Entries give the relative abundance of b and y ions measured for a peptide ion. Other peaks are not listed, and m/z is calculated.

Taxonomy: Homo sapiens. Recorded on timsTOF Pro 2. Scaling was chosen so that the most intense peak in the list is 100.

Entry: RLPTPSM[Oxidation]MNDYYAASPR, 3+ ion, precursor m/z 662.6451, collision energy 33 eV
270.192: 33 (b2)
367.245: 60 (b3)
430.241: 26 (y4)
465.730: 53 (b8++)
468.293: 36 (b4)
501.278: 100 (y5)
652.378: 27 (b6)
664.341: 87 (y6)
759.821: 46 (y13++)
799.413: 46 (b7)
827.405: 28 (y7)
942.432: 19 (y8)
1056.474: 43 (y9)
1159.523: 28 (b10)
1187.515: 25 (y10)

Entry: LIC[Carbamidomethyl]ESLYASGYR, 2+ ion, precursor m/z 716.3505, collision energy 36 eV
387.206: 58 (b3)
395.204: 33 (y3)
482.236: 57 (y4)
553.273: 71 (y5)
603.281: 54 (b5)
716.336: 66 (y6)
716.365: 56 (b6)
829.420: 100 (y7)
879.428: 49 (b7)
916.452: 39 (y8)
950.465: 39 (b8)
1045.495: 41 (y9)
1205.526: 55 (y10)

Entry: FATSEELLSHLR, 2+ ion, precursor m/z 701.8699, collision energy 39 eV
219.113: 55 (b2)
288.203: 84 (y2)
320.160: 77 (b3)
425.262: 83 (y3)
512.294: 67 (y4)
536.235: 60 (b5)
625.378: 70 (y5)
665.278: 57 (b6)
738.462: 100 (y6)
867.505: 56 (y7)
891.446: 47 (b8)
996.547: 45 (y8)
1083.579: 46 (y9)
1184.627: 53 (y10)
1228.621: 73 (b11)
1255.664: 65 (y11)

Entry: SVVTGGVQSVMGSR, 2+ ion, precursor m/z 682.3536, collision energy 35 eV
262.151: 21 (y2)
286.176: 14 (b3)
319.172: 6 (y3)
387.224: 21 (b4)
444.245: 17 (b5)
450.213: 17 (y4)
501.267: 15 (b6)
549.281: 19 (y5)
600.335: 17 (b7)
636.313: 100 (y6)
728.394: 11 (b8)
764.372: 68 (y7)
863.440: 20 (y8)
920.462: 21 (y9)
977.483: 20 (y10)
1045.535: 3 (b11)
1078.531: 20 (y11)
1177.599: 14 (y12)

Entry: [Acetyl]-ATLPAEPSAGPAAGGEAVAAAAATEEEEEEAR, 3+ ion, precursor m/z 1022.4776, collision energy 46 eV
328.187: 91 (b3)
425.239: 73 (b4)
496.277: 30 (b5)
504.241: 90 (y4)
625.319: 78 (b6)
633.284: 49 (y5)
891.369: 59 (y7)
1020.412: 74 (y8)
1093.496: 100 (y23++)
1121.459: 43 (y9)
1129.014: 99 (y24++)
1192.496: 68 (y10)
1221.057: 53 (y26++)
1263.534: 36 (y11)
1334.571: 39 (y12)
1405.608: 22 (y13)

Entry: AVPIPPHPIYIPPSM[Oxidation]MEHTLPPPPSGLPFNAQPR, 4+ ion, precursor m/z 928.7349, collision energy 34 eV
268.166: 31 (b3)
400.230: 35 (y3)
415.219: 63 (y7++)
471.267: 35 (y4)
471.761: 54 (y8++)
500.272: 36 (y9++)
585.310: 48 (y5)
640.841: 33 (y12++)
732.379: 25 (y6)
737.894: 45 (y14++)
829.432: 100 (y7)
999.537: 20 (y9)
1119.576: 36 (b20++)
1168.103: 37 (b21++)
1183.622: 11 (y11)
1216.629: 50 (b22++)
1257.617: 30 (y23++)
1280.675: 7 (y12)
1377.727: 20 (y13)
1442.250: 22 (b27++)

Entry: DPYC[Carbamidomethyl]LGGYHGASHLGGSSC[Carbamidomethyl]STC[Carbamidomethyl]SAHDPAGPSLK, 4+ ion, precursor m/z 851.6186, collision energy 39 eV
376.150: 94 (b3)
536.181: 42 (b4)
649.265: 25 (b5)
669.393: 44 (y7)
706.286: 40 (b6)
708.294: 92 (b13++)
764.836: 59 (b14++)
784.420: 68 (y8)
793.346: 59 (b15++)
881.380: 100 (y17++)
938.402: 71 (y19++)
992.516: 44 (y10)
994.944: 68 (y20++)
1079.548: 72 (y11)
1106.989: 98 (y22++)
1239.579: 34 (y12)
1415.580: 55 (b13)

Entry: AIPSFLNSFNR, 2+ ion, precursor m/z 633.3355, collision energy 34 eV
289.162: 100 (y2)
436.230: 72 (y3)
523.262: 84 (y4)
637.305: 18 (y5)
750.389: 62 (y6)
897.458: 77 (y7)
984.490: 81 (y8)
1081.542: 83 (y9)

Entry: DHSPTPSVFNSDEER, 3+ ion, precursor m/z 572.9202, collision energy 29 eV
253.093: 46 (b2)
340.125: 48 (b3)
361.659: 9 (b7++)
433.204: 33 (y3)
448.691: 40 (y7++)
484.727: 20 (b9++)
498.225: 34 (y8++)
538.226: 47 (b5)
548.231: 18 (y4)
585.265: 19 (b11++)
590.267: 28 (y10++)
635.263: 35 (y5)
635.278: 29 (b6)
707.299: 26 (b13++)
722.310: 44 (b7)
749.306: 100 (y6)
821.379: 36 (b8)
896.374: 6 (y7)

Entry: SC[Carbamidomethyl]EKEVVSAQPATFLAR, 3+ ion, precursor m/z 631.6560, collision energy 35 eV
359.240: 37 (y3)
377.113: 21 (b3)
416.697: 37 (b7++)
505.208: 35 (b4)
506.309: 56 (y4)
607.356: 33 (y5)
634.250: 32 (b5)
678.393: 54 (y6)
733.319: 26 (b6)
775.446: 100 (y7)
832.387: 24 (b7)
903.505: 26 (y8)
974.542: 22 (y9)
990.456: 13 (b9)
1118.515: 17 (b10)

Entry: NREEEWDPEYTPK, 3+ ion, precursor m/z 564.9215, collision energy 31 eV
244.166: 20 (y2)
271.151: 17 (b2)
345.213: 22 (y3)
367.690: 71 (y6++)
400.194: 26 (b3)
422.683: 22 (b6++)
508.277: 25 (y4)
518.243: 24 (y8++)
529.237: 34 (b4)
637.319: 19 (y5)
658.279: 100 (b5)
734.372: 83 (y6)
844.358: 25 (b6)
849.399: 28 (y7)
959.385: 37 (b7)
1035.478: 10 (y8)

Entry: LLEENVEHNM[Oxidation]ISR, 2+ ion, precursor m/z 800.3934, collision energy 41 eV
356.218: 60 (b3)
522.270: 100 (y4)
636.313: 82 (y5)
698.372: 90 (b6)
773.372: 45 (y6)
827.415: 56 (b7)
902.415: 54 (y7)
1078.516: 39 (b9)
1373.611: 16 (y11)

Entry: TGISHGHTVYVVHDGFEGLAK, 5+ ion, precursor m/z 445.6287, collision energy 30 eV
331.234: 40 (y3)
388.255: 67 (y4)
396.193: 78 (b8++)
487.241: 100 (y9++)
496.251: 58 (b5)
517.298: 66 (y5)
576.793: 95 (b11++)
626.328: 25 (b12++)
690.332: 68 (b7)
717.375: 90 (y13++)
721.388: 77 (y7)
890.448: 33 (b9)
973.474: 53 (y9)
1053.511: 55 (b10)